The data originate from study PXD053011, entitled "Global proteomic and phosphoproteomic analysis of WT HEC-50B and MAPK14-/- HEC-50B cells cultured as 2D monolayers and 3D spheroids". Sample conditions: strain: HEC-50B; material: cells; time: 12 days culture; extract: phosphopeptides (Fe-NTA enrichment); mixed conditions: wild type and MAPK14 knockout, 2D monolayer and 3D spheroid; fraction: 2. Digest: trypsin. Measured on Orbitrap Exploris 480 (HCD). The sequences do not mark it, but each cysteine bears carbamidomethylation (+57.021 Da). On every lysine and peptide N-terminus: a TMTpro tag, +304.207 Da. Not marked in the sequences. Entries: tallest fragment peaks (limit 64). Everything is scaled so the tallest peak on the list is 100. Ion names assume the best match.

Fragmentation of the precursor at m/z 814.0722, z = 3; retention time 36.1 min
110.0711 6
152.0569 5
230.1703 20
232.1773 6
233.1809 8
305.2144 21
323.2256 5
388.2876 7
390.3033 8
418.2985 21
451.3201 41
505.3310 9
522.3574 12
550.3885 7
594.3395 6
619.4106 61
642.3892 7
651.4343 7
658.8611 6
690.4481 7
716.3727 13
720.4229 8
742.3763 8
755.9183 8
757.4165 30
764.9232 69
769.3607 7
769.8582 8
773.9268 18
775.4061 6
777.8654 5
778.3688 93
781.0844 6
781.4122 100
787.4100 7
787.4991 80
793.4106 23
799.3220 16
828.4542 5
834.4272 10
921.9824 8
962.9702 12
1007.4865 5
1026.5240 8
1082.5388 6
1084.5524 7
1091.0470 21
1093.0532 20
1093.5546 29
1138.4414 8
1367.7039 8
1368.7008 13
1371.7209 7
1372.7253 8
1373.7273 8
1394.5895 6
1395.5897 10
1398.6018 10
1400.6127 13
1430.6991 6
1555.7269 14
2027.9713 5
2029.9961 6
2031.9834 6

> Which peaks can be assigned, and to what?
mz,ion
451.3201,y1 +K
522.3574,y2 +A
619.4106,y3 +P
690.4481,y4 +A
787.4991,y5 +P
594.3395,y8++ +RED
658.8611,y9++ +E
418.2985,b1 +L
505.3310,b2 +S
642.3892,b3 +H
757.4165,b4 +D
828.4542,b5 +A
793.4106,y12-H3PO4++
962.9702,y15-H3PO4++
1026.5240,b7-H3PO4
1555.7269,b11-H3PO4
778.3688,b11-H3PO4++
390.3033,a1
781.4122,precursor-H3PO4+++
110.0711,H immonium
305.2144,whole tag

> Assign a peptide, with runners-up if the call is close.
#1 LSHDAES(ph)EREDPAPAK, probability 99%

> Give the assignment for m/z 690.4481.
The signal at m/z 690.4481 corresponds to y4, namely the last 4 residues (APAK), charge 1+.

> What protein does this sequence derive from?
Ras-responsive element-binding protein 1 (RREB1, Q92766), residues 174 to 189.

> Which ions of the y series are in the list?
y1, y2, y3, y4, y5, y8 and y9.

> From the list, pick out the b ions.
b1, b2, b3, b4 and b5.